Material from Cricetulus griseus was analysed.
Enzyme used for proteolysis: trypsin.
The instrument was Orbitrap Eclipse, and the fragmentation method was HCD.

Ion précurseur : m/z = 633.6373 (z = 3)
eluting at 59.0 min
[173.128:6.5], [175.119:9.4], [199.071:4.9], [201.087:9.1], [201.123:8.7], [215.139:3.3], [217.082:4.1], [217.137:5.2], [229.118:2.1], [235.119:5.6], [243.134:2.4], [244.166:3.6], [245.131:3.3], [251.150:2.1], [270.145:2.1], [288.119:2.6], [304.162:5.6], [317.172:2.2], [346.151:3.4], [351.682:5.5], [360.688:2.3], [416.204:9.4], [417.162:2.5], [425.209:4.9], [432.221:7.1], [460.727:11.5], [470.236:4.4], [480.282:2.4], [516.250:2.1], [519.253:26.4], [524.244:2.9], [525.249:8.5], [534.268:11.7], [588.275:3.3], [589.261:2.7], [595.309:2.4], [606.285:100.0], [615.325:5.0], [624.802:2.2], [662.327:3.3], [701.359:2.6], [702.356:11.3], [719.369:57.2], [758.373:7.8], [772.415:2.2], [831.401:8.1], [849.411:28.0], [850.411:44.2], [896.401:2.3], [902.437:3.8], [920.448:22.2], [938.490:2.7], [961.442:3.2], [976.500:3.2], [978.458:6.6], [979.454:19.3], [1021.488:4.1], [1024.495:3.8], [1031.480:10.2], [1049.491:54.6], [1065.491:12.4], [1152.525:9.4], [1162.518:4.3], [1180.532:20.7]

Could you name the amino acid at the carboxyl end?
Arginine, written R.

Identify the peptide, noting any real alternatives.
1. HPEGIVSEAEMLSSQER: 99%

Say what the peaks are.
y1 at 175.119; y2 at 304.162; y3 at 432.221; y4 at 519.253; y5 at 606.285; y6 at 719.369; y7 at 850.411; y8 at 979.454; b2 at 235.119; b5 at 534.268; b6(2+) at 317.172; b7(2+) at 360.688; b8 at 849.411; b8(2+) at 425.209; b9 at 920.448; b9(2+) at 460.727; b10 at 1049.491; b10(2+) at 525.249; b11 at 1180.532; y5-H2O at 588.275; y5-NH3 at 589.261; y6-H2O at 701.359; y8-H2O at 961.442; b3-H2O at 346.151; b6-H2O at 615.325; b7-H2O at 702.356; b7-H2O(2+) at 351.682; b8-H2O at 831.401; b8-H2O(2+) at 416.204; b9-H2O at 902.437; b10-H2O at 1031.480; b11-H2O at 1162.518; SE-H2O internal at 199.071; EA internal at 201.087; SE internal at 217.082; ML-CO internal at 217.137; ML internal at 245.131; SEA internal at 288.119; SEAE internal at 417.162
Probable co-eluting peptide: LSSGYYDFSVK, 2+, precursor 633.31. Ions: b2 at 201.123; y4 at 480.282; y5 at 595.309; y6 at 758.373; y8 at 978.458; y9 at 1065.491; y10 at 1152.525